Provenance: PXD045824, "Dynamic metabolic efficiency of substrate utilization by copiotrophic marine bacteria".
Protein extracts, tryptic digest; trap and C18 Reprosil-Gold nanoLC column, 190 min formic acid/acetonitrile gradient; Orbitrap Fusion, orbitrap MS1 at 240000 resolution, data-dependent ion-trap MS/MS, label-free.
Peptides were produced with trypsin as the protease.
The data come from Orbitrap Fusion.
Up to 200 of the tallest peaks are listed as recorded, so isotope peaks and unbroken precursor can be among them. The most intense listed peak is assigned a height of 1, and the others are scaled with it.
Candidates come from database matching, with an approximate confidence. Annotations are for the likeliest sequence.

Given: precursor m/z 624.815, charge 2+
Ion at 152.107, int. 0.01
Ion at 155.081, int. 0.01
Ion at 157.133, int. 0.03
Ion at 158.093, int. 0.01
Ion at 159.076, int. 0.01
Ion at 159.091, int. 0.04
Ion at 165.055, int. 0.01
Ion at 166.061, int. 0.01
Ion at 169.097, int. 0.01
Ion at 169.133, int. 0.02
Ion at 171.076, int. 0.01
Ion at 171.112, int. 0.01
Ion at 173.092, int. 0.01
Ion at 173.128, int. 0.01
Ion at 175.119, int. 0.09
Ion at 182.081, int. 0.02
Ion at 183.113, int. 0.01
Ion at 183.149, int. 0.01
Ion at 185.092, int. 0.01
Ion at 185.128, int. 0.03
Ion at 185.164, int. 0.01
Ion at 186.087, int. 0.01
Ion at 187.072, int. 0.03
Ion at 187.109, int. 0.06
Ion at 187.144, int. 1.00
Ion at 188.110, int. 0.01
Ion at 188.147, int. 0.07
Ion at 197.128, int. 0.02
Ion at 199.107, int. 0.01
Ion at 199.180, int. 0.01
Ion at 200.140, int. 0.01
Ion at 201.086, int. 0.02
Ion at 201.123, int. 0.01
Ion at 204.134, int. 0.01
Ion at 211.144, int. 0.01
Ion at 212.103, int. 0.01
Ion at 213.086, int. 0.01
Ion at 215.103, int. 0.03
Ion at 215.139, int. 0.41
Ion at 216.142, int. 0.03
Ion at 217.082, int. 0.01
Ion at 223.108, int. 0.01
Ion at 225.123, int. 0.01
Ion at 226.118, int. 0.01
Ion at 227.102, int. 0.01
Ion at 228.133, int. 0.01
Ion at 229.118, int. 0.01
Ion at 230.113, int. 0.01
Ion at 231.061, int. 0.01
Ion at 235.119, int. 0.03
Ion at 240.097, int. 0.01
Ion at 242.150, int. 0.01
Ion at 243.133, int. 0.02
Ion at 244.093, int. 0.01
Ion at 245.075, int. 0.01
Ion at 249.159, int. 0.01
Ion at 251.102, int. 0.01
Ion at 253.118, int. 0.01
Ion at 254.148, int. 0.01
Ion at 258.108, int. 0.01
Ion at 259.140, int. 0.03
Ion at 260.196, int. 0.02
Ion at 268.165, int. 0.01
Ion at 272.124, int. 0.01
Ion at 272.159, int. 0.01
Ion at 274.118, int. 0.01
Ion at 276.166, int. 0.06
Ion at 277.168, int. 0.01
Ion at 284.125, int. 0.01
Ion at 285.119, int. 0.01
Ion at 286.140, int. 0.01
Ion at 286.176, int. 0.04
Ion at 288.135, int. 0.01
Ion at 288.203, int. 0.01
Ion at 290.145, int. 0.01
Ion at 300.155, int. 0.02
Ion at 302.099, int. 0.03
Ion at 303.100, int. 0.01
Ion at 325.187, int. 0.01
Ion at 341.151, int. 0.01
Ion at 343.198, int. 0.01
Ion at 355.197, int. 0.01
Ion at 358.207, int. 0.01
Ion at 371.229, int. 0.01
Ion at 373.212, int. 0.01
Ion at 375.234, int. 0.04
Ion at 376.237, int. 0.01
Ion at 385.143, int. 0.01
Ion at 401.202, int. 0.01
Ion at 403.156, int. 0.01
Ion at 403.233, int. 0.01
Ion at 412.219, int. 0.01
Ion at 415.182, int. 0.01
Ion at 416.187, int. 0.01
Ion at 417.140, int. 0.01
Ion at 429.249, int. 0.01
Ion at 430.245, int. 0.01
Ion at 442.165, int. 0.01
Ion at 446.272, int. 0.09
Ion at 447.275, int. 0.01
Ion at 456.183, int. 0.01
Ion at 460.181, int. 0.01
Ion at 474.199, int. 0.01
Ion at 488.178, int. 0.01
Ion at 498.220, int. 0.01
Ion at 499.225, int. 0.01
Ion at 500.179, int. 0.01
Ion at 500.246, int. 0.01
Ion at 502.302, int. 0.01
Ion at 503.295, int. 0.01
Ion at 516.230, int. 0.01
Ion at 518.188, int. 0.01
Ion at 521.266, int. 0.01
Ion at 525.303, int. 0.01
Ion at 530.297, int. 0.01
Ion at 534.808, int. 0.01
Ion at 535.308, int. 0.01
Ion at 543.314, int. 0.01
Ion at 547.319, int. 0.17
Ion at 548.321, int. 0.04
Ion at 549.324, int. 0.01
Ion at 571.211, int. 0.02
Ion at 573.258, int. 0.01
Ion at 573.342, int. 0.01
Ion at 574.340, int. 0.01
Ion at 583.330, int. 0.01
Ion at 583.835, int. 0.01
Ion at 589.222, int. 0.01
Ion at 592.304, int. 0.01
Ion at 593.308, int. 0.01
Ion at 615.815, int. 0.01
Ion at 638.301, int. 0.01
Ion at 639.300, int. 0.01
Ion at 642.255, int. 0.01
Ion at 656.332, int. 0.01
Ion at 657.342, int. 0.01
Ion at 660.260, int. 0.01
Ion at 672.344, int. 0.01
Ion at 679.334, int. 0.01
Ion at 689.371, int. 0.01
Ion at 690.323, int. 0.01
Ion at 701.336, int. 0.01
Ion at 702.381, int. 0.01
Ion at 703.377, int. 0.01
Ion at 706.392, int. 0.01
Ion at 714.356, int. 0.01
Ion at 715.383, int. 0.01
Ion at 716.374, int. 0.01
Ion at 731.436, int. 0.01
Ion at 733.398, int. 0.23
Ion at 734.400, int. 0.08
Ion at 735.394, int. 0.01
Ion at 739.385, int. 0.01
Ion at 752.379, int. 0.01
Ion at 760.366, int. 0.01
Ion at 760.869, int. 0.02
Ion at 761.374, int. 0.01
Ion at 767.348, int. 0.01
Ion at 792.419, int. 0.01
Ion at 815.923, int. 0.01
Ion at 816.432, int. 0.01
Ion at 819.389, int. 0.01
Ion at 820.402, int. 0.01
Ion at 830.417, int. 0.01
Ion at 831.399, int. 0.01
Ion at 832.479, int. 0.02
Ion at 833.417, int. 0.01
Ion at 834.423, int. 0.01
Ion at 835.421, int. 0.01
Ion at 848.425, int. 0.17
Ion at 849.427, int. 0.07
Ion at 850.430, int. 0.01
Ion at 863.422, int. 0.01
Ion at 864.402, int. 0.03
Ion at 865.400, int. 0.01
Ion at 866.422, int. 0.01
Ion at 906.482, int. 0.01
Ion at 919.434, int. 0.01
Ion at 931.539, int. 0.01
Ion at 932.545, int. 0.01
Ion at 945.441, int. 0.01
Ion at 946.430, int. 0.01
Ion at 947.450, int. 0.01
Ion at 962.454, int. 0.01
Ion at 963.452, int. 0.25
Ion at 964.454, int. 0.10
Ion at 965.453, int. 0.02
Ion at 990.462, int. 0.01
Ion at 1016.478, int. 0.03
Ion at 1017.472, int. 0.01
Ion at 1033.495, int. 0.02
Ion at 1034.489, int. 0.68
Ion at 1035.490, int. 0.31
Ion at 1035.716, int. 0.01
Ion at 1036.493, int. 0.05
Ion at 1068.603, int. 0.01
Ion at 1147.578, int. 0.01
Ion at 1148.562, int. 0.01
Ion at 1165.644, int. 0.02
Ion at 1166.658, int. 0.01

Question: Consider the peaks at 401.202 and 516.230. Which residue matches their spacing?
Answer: Measured gap 115.028 versus residue mass 115.027: a match to aspartate (D).

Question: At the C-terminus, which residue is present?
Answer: The residue is arginine (R).

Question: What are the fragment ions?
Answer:
mz,ion
175.119,y1
276.166,y2
375.234,y3
446.272,y4
547.319,y5
733.398,y6
848.425,y7
963.452,y8
1034.489,y9
1147.578,y10
215.139,b2
286.176,b3
401.202,b4
516.230,b5
158.093,y1-NH3
259.140,y2-NH3
358.207,y3-NH3
429.249,y4-NH3
530.297,y5-NH3
715.383,y6-H2O
716.374,y6-NH3
830.417,y7-H2O
831.399,y7-NH3
945.441,y8-H2O
946.430,y8-NH3
1016.478,y9-H2O
197.128,b2-H2O
268.165,b3-H2O
498.220,b5-H2O
187.144,a2
155.081,internal TA-H2O
157.133,internal LA-CO
159.076,internal AD-CO
171.112,internal AV
173.092,internal TA
173.128,internal VT-CO
183.113,internal VT-H2O
185.128,internal LA
187.072,internal AD
201.123,internal VT
231.061,internal DD
254.148,internal TAV-H2O
272.159,internal TAV
288.135,internal WT
300.155,internal LAD
302.099,internal ADD
415.182,internal LADD
417.140,internal DDW
474.199,internal DWTA
488.178,internal ADDW
518.188,internal DDWT
159.091,imm W
188.147,a2 isotope
216.142,b2 isotope
277.168,y2 isotope
303.100,internal ADD isotope
376.237,y3 isotope
416.187,internal LADD isotope
447.275,y4 isotope
499.225,b5-H2O isotope
548.321,y5 isotope
549.324,y5 2nd isotope
734.400,y6 isotope
849.427,y7 isotope
850.430,y7 2nd isotope
964.454,y8 isotope
965.453,y8 2nd isotope
1035.490,y9 isotope
1036.493,y9 2nd isotope

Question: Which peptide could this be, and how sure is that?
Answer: TLADDWTAVTR
Confidence in the match: very strong, 99%

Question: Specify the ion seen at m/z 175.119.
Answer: Peak m/z 175.119 -> y1: the last residue (R), charge 1+.

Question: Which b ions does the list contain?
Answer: b2, b3, b4 and b5.

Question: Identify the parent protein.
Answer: Methionine aminopeptidase (map, Q5LM02, Ruegeria pomeroyi), residues 224 to 234.